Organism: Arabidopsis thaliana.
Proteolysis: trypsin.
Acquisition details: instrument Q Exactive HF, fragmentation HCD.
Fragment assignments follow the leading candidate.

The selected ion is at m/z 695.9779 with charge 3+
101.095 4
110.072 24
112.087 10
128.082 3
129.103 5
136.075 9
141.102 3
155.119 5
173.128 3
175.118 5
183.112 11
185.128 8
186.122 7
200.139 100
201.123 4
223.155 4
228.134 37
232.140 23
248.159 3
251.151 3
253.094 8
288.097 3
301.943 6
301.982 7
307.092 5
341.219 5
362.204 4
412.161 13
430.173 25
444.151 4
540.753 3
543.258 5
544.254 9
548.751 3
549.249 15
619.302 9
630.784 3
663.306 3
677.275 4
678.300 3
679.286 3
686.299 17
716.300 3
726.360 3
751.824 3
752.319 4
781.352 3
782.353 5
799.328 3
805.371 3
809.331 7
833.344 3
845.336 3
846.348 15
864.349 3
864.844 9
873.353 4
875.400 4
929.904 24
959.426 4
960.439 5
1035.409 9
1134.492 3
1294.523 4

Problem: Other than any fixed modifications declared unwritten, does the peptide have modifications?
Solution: Yes, this peptide has carbamidomethylation on C8.

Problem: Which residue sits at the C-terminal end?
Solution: The residue is lysine (K).

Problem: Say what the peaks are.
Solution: 110.072 is imm H, 129.103 is y1-H2O+, 200.139 is a2+, 228.134 is b2+, 248.159 is y2+, 341.219 is b3+, 362.204 is y3+, 619.302 is y5+, 716.300 is y12++, 751.824 is y13++, 805.371 is y7+, 809.331 is y14++, 864.349 is y15-H2O++, 864.844 is y15-NH3++, 873.353 is y15++, 929.904 is y16++, 1035.409 is y9+, 1134.492 is y10+, 1294.523 is y11+

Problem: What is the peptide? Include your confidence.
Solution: {"NIIQDAHC[+57.0215]VDDADQENTK": 0.99}

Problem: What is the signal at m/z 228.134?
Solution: Ion b2+ is the peak at m/z 228.134: the first 2 residues (NI), charge 1+.

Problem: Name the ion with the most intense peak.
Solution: It is a2+ at m/z 200.139: the first 2 residues (NI), charge 1+, minus CO.

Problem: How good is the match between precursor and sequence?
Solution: Compared with the calculated m/z (695.9762), the error amounts to +2.4 ppm.

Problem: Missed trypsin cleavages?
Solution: Missed cleavages: none.